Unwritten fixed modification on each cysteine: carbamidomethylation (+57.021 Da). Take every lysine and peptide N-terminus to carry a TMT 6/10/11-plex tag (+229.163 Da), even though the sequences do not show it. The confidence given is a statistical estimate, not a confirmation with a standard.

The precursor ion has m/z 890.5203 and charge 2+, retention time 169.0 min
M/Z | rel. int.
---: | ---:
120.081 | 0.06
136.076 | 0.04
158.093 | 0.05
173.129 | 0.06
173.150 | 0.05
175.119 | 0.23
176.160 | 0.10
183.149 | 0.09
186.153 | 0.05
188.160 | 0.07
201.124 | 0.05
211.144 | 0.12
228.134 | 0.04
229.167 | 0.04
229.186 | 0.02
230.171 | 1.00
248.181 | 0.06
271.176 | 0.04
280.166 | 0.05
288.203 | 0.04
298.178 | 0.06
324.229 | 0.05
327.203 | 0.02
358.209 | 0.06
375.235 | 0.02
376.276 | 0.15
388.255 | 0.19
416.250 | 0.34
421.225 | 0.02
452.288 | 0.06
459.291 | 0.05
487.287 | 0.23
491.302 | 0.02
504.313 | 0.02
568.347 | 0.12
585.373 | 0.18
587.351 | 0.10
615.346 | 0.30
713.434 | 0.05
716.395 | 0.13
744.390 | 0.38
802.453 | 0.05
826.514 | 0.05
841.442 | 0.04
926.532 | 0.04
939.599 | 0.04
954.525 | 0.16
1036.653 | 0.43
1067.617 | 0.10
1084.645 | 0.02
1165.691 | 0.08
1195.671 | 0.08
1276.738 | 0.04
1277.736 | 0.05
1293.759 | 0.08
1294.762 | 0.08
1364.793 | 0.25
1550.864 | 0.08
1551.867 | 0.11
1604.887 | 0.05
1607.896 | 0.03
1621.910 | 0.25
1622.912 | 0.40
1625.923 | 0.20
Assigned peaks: 158.093: y1-NH3, 173.129: internal-LS-CO, 175.119: y1, 183.149: internal-PL-CO, 201.124: internal-LS, 211.144: internal-PL, 230.171: whole tag, 271.176: y2-NH3, 280.166: internal-PLS-H2O, 288.203: y2, 298.178: internal-PLS, 324.229: internal-PLL, 358.209: y3-NH3, 375.235: y3, 388.255: a1, 416.250: b1, 452.288: internal-PLLQ, 459.291: a2, 487.287: b2, 568.347: y5-NH3, 585.373: y5, 587.351: a3, 615.346: b3, 713.434: y6, 716.395: a4, 744.390: b4, 826.514: y7, 841.442: b5, 926.532: a6, 939.599: y8, 954.525: b6, 1036.653: y9, 1067.617: b7, 1165.691: y10, 1195.671: b8, 1276.738: y11-NH3, 1277.736: y11-NH3 iso1, 1293.759: y11, 1294.762: y11 iso1, 1364.793: y12
Best candidate: WAQEPLLQPLSLR (high, 99%)
Modifications: only the fixed ones | Molecular formula: C80[13C]4H135N20[15N]O21 | Monoisotopic mass: 1779.0246 Da | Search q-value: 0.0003 | Species: Homo sapiens | Measured neutral mass: 1779.026 Da

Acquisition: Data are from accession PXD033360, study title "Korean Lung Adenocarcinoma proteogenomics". Biological source: Homo sapiens. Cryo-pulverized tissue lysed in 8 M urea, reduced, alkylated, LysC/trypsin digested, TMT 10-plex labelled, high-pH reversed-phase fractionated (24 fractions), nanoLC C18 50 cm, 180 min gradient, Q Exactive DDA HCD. Experimental condition: material: lung tissue; clinical group: never-smoker lung adenocarcinoma without EGFR or ALK alteration; extract: tryptic peptides, high-pH reversed-phase fraction, global proteome; fraction: 15. The proteins had been digested by trypsin. Acquired on Q Exactive with HCD.